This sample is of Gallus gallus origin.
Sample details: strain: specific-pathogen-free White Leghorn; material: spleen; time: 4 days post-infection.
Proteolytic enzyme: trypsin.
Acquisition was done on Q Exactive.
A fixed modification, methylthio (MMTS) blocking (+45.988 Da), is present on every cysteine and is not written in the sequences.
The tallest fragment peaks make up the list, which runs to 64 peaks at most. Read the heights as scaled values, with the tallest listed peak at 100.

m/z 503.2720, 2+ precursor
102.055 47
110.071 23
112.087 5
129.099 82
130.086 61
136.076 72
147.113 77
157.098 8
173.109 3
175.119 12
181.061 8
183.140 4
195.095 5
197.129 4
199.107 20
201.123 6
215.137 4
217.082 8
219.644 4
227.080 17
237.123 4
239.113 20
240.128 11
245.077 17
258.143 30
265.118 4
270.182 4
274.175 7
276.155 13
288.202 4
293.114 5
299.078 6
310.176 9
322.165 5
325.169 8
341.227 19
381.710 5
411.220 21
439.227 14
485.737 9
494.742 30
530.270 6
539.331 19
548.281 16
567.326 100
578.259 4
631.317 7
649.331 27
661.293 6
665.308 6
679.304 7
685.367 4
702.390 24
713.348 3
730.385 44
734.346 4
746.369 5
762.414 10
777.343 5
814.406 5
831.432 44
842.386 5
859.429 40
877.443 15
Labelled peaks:
mz,ion
147.113,y1 +K
276.155,y2 +E
665.308,y5 +PEY
341.227,b3 +RLA
219.644,b4 2+ +P
567.326,b5 +E
730.385,b6 +Y
859.429,b7 +E
130.086,y1-NH3
258.143,y2-H2O
831.432,y7-H2O
713.348,b6-NH3
539.331,a5
702.390,a6
265.118,internal EY-CO
293.114,internal EY
411.220,internal LAPE
102.055,imm. E
112.087,imm. R-NH3
136.076,imm. Y
Putative peptide: RLAPEYEK
How sure: 99%
PTMs: none; Formula: C45H72N12O14; Mass error: +0.3 ppm; Explained intensity: 57%; Bond coverage: 5 of 7; Precursor neutral mass: 1004.529 Da; Residues whose order the peaks leave open: R1-A3